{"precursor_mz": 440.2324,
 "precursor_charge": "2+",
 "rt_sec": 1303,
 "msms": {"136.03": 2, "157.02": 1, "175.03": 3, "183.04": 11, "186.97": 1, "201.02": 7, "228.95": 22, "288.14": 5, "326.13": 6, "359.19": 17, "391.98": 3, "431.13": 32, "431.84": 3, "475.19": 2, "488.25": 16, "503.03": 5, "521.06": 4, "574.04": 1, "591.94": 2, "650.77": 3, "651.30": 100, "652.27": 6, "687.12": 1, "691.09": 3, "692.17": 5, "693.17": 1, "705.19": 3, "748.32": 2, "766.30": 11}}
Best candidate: LDYEALR, 0.99
Modified residues: none
Monoisotopic mass: 878.4498 Da
Mass error: +0.5 ppm
Explained intensity: 88%
Cleavages seen: 6 of 6
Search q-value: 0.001
Source protein: Serine hydroxymethyltransferase (glyA, Q9HPY5)
Organism: Halobacterium salinarum
Assigned peaks: 175.03 [y1+] | 288.14 [y2+] | 359.19 [y3+] | 488.25 [y4+] | 651.30 [y5+] | 326.13 [y5++] | 766.30 [y6+] | 228.95 [b2+] | 391.98 [b3+] | 521.06 [b4+] | 705.19 [b6+] | 157.02 [y1-H2O+] | 748.32 [y6-H2O+] | 503.03 [b4-H2O+] | 201.02 [a2+] | 431.13 [parent-H2O++] | 136.03 [imm. Y] | 652.27 [y5+ isotope]

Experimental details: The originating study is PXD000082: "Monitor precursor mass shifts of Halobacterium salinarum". Species in the dataset: Halobacterium salinarum and Homo sapiens. Sample conditions: strain: NRC-1; material: gas vesicle-depleted cell lysate; medium: complex Halobacterium medium with trace metals (CM+). Enzyme: trypsin. Instrument and fragmentation method: LTQ Orbitrap, CID. MS2 resolution: low (0.5 m/z tolerance).